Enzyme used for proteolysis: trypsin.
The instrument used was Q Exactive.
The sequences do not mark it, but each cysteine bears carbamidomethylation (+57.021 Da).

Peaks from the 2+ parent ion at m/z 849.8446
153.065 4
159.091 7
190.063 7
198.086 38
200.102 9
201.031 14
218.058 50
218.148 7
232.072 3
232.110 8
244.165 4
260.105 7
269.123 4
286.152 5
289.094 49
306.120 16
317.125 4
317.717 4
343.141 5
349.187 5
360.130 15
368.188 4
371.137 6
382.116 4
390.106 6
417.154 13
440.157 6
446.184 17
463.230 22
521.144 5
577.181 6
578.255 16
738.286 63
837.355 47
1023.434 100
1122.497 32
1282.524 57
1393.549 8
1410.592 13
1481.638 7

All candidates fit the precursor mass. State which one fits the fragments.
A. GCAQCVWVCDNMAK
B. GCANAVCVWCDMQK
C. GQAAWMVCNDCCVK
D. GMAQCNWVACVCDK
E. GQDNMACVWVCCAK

(A)
Number of matched b and y ions: 15 for A, 4 for B, 0 for C, 1 for D and 1 for E.

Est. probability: 99%
Peaks accounted for:
y8: 1023.434
y6: 738.286
y10: 1282.524
b2: 218.058
b3: 289.094
y7: 837.355
y9: 1122.497
y4: 463.230
internal CVW: 446.184
y5: 578.255
internal CAQ: 360.130
y11: 1410.592
b4: 417.154
internal AQ: 200.102
internal CV-CO: 232.110
y11-NH3: 1393.549
y2: 218.148
immonium W: 159.091
y12: 1481.638
internal CV: 260.105
a2: 190.063
internal CDN: 390.106
b5: 577.181
internal VW: 286.152
y3: 349.187
internal CDNM: 521.144
internal NMA: 317.125
internal CA: 232.072